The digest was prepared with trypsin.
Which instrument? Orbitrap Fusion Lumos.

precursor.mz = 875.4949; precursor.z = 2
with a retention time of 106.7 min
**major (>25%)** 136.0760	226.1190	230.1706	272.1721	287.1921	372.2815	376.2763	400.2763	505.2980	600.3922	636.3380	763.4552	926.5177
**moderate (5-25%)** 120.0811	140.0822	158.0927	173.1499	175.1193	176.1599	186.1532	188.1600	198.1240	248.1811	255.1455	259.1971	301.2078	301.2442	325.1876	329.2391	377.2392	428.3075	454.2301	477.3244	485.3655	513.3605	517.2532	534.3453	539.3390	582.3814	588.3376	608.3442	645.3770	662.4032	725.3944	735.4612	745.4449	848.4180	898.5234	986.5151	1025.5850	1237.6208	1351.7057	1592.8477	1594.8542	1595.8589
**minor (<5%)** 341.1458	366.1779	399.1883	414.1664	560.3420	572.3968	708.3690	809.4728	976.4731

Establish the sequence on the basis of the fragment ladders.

The neutral mass is 1748.975 Da for the 2+ precursor at m/z 875.4949.

y ladder, read from the C-terminal end, beginning with water plus a proton (19.018):
y1 175.1193: +156.1015 = R
y2 272.1721: +97.0528 = P
y(n) 725.3944: +453.2223 = a gap, not read here
y(n) 1237.6208: +512.2264 = a gap, not read here
Step from the final y ion to the whole peptide (MH+): 512.36 = a gap, not read here

For the b series, read from the N-terminus and start from a proton (1.007):
b1 287.1921: +286.1848 = G with the terminal +229.16
b2 400.2763: +113.0842 = L/I
b3 513.3605: +113.0842 = L/I
b4 600.3922: +87.0317 = S
b5 763.4552: +163.0630 = Y
b6 926.5177: +163.0625 = Y
b7 1025.5850: +99.0673 = V

Partial sequence: (tmt)-GLLSYYV(453.2223 Da)PR. L stands for leucine or isoleucine, which have the same mass.

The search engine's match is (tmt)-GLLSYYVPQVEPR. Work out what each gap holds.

The gap of 453.2223 is PQVE, calculated 453.222.
The whole peptide comes to 1748.966 Da, against 1748.975 measured.

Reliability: 99%
Assignments: 175.1193 y1, 272.1721 y2, 725.3944 y6, 1237.6208 y10, 287.1921 b1, 400.2763 b2, 513.3605 b3, 600.3922 b4, 763.4552 b5, 926.5177 b6, 1025.5850 b7, 158.0927 y1-17, 255.1455 y2-17, 708.3690 y6-17, 582.3814 b4-18, 745.4449 b5-18, 259.1971 a1, 372.2815 a2, 485.3655 a3, 572.3968 a4, 735.4612 a5, 898.5234 a6, 198.1240 internal PQ-28, 226.1190 internal PQ, 325.1876 internal VPQ, 414.1664 internal SYY, 454.2301 internal PQVE, 136.0760 imm. Y, 230.1706 cleaved tag